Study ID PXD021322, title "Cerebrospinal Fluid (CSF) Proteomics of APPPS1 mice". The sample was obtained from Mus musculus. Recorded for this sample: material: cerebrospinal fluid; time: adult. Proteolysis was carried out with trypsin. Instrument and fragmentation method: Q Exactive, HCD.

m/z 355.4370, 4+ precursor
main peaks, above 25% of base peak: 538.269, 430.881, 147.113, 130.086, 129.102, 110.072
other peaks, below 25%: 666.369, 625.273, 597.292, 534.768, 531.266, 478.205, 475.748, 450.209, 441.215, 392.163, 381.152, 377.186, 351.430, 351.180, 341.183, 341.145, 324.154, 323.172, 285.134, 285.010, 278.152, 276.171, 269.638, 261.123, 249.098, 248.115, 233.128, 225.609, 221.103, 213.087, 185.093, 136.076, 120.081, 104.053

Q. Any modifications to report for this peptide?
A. No modification to report.

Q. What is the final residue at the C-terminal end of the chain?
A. K (lysine).

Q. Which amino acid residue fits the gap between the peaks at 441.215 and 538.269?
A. A gap of 97.054 fits proline (P), residue mass 97.053.

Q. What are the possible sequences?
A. {"KPDQHFKPYMK": "confident"}

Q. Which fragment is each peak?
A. 104.053 [immonium M] | 110.072 [immonium H] | 120.081 [immonium F] | 129.102 [y1-H2O] | 130.086 [y1-NH3] | 136.076 [immonium Y] | 147.113 [y1] | 185.093 [internal-PD-CO] | 213.087 [internal-PD] | 261.123 [y2-NH3] | 269.638 [y4(2+)] | 276.171 [internal-FK] | 278.152 [y2] | 285.134 [internal-HF] | 323.172 [b3-H2O] | 324.154 [b3-NH3] | 341.145 [internal-PDQ] | 341.183 [b3] | 351.180 [prec-NH3(4+)] | 351.430 [prec-NH3(4+)+i] | 377.186 [b6(2+)] | 381.152 [internal-DQH] | 392.163 [internal-PYM] | 430.881 [y10(3+)] | 441.215 [y3] | 475.748 [y7(2+)] | 478.205 [internal-PDQH] | 531.266 [y8-NH3(2+)] | 538.269 [y4] | 597.292 [y9(2+)] | 625.273 [internal-PDQHF] | 666.369 [y5]

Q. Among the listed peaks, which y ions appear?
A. y1, y2, y3, y4, y5, y7, y9 and y10.

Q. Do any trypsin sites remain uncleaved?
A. Count: 0.